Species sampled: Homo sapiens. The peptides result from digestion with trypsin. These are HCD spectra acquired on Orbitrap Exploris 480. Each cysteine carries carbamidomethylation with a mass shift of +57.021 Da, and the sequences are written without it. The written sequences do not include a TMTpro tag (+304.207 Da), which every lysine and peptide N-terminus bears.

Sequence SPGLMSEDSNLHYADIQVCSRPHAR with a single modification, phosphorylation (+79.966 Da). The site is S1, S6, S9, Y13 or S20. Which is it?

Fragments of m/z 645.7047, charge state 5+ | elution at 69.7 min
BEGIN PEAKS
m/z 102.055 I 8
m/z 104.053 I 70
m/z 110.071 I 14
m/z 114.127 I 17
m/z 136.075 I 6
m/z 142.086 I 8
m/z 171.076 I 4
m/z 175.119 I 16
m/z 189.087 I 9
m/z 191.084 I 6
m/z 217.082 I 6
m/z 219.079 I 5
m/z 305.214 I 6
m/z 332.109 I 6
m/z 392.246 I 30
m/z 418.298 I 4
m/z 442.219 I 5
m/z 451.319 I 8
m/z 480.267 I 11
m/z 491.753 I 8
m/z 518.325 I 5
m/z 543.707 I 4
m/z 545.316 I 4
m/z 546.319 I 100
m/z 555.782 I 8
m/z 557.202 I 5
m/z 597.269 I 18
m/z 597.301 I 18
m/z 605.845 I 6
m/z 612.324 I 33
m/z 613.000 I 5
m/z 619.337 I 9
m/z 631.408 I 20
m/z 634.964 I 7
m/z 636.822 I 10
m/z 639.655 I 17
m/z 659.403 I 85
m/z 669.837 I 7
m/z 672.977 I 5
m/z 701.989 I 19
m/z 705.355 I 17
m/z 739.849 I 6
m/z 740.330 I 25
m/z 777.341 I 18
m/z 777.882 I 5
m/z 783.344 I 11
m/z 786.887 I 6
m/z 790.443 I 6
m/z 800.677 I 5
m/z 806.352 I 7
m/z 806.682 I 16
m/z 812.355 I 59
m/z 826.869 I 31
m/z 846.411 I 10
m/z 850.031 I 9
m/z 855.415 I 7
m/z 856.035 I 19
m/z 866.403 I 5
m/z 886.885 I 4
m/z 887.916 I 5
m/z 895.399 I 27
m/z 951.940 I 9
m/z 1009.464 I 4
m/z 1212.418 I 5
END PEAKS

The fragment evidence, y14^3 at 597.269, y14^2 at 895.399 and y15^2 at 951.940, agrees with Y13 but not with S9. Supporting ion data: y17^3 at 701.989, y18^3 at 740.330 and y14^2 at 895.399. Fit: Y13, not S6. A modification at Y13 accounts for y8^2 at 491.753, y10^2 at 612.324 and y12^2 at 705.355, whereas one at S20 does not. site: Y13 | peptide: SPGLMSEDSNLHY(ph)ADIQVCSRPHAR.

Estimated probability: 0.95
Fragment assignments: 102.055 = imm E | 104.053 = imm M | 110.071 = imm H | 136.075 = imm Y | 175.119 = y1 | 189.087 = internal-SE-28 | 191.084 = internal-MS-28 | 217.082 = internal-SE | 219.079 = internal-MS | 305.214 = tag ion | 332.109 = internal-SED | 392.246 = b1 | 442.219 = y7^2 | 480.267 = y4 | 491.753 = y8^2 | 518.325 = a3 | 546.319 = b3 | 555.782 = y9^2 | 597.269 = y14^3 | 612.324 = y10^2 | 619.337 = y5-17 | 631.408 = a4 | 634.964 = y15^3 | 659.403 = b4 | 669.837 = y11^2 | 672.977 = y16^3 | 701.989 = y17^3 | 705.355 = y12^2 | 740.330 = y18^3 | 777.882 = b12-18^2 | 783.344 = y19^3 | 786.887 = b12^2 | 790.443 = b5 | 812.355 = y20^3 | 826.869 = y13^2 | 856.035 = y21^3 | 866.403 = y7-17 | 886.885 = y14-17^2 | 895.399 = y14^2 | 951.940 = y15^2